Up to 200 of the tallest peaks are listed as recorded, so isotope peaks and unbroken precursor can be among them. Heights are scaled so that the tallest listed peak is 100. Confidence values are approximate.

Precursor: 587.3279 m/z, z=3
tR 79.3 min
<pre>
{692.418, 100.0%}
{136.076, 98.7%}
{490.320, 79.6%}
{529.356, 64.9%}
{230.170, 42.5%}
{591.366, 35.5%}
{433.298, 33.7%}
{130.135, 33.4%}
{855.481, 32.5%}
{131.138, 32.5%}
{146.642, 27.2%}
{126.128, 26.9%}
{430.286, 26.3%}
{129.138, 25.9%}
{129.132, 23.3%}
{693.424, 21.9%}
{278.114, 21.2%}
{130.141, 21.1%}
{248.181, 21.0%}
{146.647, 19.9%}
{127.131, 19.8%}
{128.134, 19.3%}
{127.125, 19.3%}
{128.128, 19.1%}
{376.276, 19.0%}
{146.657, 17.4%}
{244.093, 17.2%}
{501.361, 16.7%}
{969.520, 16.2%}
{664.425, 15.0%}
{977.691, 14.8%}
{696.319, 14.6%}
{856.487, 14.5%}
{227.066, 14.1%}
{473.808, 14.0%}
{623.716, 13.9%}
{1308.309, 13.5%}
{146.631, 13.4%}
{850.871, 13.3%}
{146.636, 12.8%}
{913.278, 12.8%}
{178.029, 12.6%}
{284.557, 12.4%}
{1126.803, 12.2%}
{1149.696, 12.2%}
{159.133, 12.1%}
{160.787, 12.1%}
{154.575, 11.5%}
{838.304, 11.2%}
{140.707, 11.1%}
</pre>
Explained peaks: 376.276 -> y_1, 433.298 -> y_2, 490.320 -> y_3, 591.366 -> y_4, 430.286 -> b_2, 529.356 -> b_3, 692.418 -> b_4, 855.481 -> b_5, 969.520 -> b_6, 501.361 -> a_3, 664.425 -> a_4, 244.093 -> NE internal, 278.114 -> YN internal, 136.076 -> immonium Y, 230.170 -> cleaved tag, 126.128 -> reporter ion, 127.125 -> reporter ion, 127.131 -> reporter ion, 128.128 -> reporter ion, 128.134 -> reporter ion, 129.132 -> reporter ion, 129.138 -> reporter ion, 130.135 -> reporter ion, 130.141 -> reporter ion, 131.138 -> reporter ion, 693.424 -> b_4 M+1, 856.487 -> b_5 M+1
Leading candidate: [TMT6plex]-ISVYYNEATGGK[TMT6plex]
Probability correct: 99%
Competing matches: none found
Modifications: a TMT 6/10/11-plex tag on the N-terminus and a TMT 6/10/11-plex tag on K12
Chemical formula: C74[13C]8H128N16[15N]2O24
Theoretical neutral mass: 1758.9558 Da
Precursor mass error: +3.4 ppm
Matched intensity: 73%
Bonds covered: 9 of 11
Order not fixed by the main ion series: I1-S2, E7-A8

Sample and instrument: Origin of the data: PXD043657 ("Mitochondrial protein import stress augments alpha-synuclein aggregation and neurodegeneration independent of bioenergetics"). The analysed material came from Mus musculus. Sample details: material: spinal cord, Triton X-100 insoluble fraction; extract: 0.5% Triton X-100 insoluble fraction. The protease used was trypsin. Note that the instrument was Orbitrap Fusion Lumos.